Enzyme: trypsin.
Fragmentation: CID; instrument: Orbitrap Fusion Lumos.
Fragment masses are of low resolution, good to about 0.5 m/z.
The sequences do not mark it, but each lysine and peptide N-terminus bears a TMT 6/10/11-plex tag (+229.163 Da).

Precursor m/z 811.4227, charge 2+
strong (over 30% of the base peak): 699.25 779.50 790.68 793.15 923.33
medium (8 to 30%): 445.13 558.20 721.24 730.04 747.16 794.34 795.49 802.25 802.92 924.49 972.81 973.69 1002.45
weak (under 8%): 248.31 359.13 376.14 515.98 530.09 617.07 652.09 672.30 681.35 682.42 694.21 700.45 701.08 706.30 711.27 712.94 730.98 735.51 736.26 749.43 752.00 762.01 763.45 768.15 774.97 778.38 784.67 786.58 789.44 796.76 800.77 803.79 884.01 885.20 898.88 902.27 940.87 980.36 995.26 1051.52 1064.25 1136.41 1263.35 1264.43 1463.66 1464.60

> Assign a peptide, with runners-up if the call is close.
SQIYSDGPGEALR
ID confidence: 95%

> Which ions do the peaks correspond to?
y_3 359.13 | y_7 699.25 | b_2 445.13 | b_3 558.20 | b_4 721.24 | b_6 923.33 | b_7 980.36 | b_10 1263.35 | precursor-H2O^2 802.25 | b_6 isotope 924.49 | b_10 isotope 1264.43

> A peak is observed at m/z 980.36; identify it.
The m/z 980.36 peak is b_7, meaning the first 7 residues (SQIYSDG), charge 1+.

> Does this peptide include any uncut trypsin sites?
No site was missed.